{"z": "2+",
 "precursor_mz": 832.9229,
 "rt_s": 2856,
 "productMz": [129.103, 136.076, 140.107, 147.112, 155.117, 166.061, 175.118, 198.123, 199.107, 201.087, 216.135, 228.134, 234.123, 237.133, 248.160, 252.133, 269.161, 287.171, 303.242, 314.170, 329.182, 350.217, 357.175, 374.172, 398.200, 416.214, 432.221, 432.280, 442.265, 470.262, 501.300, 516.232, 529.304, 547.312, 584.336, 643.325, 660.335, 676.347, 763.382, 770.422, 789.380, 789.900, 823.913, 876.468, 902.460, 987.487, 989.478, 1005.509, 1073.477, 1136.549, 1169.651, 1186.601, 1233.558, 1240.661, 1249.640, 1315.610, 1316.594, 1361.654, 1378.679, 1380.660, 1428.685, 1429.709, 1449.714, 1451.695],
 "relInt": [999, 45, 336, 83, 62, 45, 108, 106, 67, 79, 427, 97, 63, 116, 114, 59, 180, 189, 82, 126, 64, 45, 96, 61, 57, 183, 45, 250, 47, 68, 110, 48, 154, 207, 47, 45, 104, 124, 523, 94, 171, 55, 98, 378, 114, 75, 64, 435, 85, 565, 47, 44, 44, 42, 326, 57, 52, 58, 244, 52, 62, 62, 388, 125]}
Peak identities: y(1) +K 147.112, y(2) +T 248.160, y(3) +K(prop) 432.280, y(4) +D 547.312, y(5) +E 676.347, y(6) +S 763.382, y(7) +I 876.468, y(8) +E 1005.509, y(9) +M 1136.549, y(10) +L 1249.640, y(11) +E 1378.679, y(12) +A 1449.714, b(2) +SK 216.135, b(3) +A 287.171, b(4) +E 416.214, b(5) +L 529.304, b(6) +M 660.335, b(7) +E 789.380, b(8) +I 902.460, b(11) +SED 1233.558, y(1)-H2O 129.103, y(8)-H2O 987.487, y(11)-NH3 1361.654, b(2)-H2O 198.123, b(2)-NH3 199.107, b(3)-H2O 269.161, b(4)-H2O 398.200, a(5) 501.300, p-H2O²⁺ 823.913, int AE 201.087, int AEL 314.170, int KAE 329.182, int ELM 374.172, int KAEL 442.265, int SEDK(prop) 516.232
First choice: SKAELMEISEDK(prop)TK [good]
Modified residues: propionylation on K12
Theoretical neutral mass: 1663.8339 Da
Precursor error: -1.6 ppm
Source protein: Lupus La protein (SSB, P05455)
Residues: 75-88

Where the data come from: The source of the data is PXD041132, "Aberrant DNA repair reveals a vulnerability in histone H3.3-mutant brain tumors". Origin (species): Homo sapiens. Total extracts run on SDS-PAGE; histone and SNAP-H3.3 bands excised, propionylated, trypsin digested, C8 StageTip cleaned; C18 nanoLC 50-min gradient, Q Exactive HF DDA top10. Sample conditions: strain: U2OS; material: cells (histone gel bands from total extract). Enzymatic digestion was performed using trypsin. Acquired on Q Exactive HF with HCD.